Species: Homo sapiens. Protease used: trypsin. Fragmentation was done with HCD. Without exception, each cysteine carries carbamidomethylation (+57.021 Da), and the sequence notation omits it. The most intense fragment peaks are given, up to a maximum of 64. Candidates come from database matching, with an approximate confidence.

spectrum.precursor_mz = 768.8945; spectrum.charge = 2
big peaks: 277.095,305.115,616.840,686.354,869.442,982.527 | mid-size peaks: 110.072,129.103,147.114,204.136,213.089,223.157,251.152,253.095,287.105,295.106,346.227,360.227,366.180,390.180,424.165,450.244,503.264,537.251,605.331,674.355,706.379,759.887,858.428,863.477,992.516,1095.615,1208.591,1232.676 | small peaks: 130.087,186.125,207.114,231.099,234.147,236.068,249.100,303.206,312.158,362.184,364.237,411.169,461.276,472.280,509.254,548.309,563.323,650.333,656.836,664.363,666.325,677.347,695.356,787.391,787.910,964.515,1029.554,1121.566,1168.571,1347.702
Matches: {"[+42.0106]-FDHILYTGSTGVGK": "99%"}
Modified residues: acetylation on the N-terminus; Calculated monoisotopic mass: 1535.7620 Da; Intensity explained: 64%; Cleavages seen: 13 of 13; From protein: Aldehyde dehydrogenase, dimeric NADP-preferring (ALDH3A1, P30838); Protein positions: 181-194; Protein's organism: Homo sapiens; Observed mass: 1535.774 Da
Peaks accounted for: y(1) 147.114 | y(2) 204.136 | y(3) 303.206 | y(4) 360.227 | y(5) 461.276 | y(6) 548.309 | y(7) 605.331 | y(8) 706.379 | y(9) 869.442 | y(10) 982.527 | y(11) 1095.615 | y(12) 1232.676 | y(12)++ 616.840 | y(13) 1347.702 | y(13)++ 674.355 | b(2) 305.115 | y(1)-H2O 129.103 | y(1)-NH3 130.087 | y(2)-H2O 186.125 | y(10)-H2O 964.515 | b(2)-H2O 287.105 | b(3)-H2O 424.165 | b(4)-H2O 537.251 | b(5)-H2O 650.333 | parent-H2O++ 759.887 | internal HI-CO 223.157 | internal HI 251.152 | internal DH 253.095 | internal HIL 364.237 | internal DHI 366.180 | imm H 110.072